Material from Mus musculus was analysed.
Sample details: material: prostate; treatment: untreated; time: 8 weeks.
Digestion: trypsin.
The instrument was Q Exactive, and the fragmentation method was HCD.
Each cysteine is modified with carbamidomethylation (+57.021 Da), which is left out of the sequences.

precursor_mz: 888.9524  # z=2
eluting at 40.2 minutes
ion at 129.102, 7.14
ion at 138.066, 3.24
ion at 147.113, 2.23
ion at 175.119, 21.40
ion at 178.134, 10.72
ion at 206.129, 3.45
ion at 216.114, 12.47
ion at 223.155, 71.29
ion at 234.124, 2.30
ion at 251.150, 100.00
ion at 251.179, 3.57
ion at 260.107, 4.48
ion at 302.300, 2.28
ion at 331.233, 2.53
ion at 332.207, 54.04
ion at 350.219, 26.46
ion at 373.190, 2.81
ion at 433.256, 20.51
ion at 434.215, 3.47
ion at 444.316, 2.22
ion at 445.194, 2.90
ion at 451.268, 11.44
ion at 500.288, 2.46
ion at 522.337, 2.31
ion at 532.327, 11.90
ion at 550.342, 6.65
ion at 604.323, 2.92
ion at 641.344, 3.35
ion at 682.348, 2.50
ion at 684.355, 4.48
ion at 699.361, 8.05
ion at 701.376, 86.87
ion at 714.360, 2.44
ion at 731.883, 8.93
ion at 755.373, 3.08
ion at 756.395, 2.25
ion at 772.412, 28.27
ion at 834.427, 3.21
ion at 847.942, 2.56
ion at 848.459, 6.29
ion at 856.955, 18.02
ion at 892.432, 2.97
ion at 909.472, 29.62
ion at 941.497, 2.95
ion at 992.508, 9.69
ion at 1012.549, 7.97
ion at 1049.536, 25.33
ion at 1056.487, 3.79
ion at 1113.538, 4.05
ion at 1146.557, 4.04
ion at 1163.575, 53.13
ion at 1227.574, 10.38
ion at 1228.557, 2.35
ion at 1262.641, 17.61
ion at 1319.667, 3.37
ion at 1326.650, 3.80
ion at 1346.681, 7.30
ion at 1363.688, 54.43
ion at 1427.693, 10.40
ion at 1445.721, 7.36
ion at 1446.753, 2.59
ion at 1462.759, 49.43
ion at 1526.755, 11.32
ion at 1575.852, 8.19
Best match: HLVTVNGM[Oxidation]HAPGLCVR
Confidence in the match: 99%
Runners-up: nothing close
Monoisotopic mass: 1775.8923 Da | Mass error: -1.2 ppm | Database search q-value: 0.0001 | Protein: Prostatic spermine-binding protein (Sbp, P15501) | Organism: Mus musculus
Matched peaks: 175.119 y1, 223.155 a2, 251.150 b2, 260.107 internal CV, 332.207 b3-H2O, 350.219 b3, 373.190 internal LCV, 433.256 b4-H2O, 434.215 y3, 451.268 b4, 522.337 a5, 532.327 b5-H2O, 550.342 b5, 604.323 y5, 684.355 y6-NH3, 701.376 y6, 772.412 y7, 856.955 precursor-CH4SO(2+), 909.472 y8, 941.497 b9-CH4SO, 992.508 y9-CH4SO, 1049.536 y10-CH4SO, 1113.538 y10, 1163.575 y11-CH4SO, 1227.574 y11, 1262.641 y12-CH4SO, 1326.650 y12, 1363.688 y13-CH4SO, 1427.693 y13, 1462.759 y14-CH4SO, 1526.755 y14, 1575.852 y15-CH4SO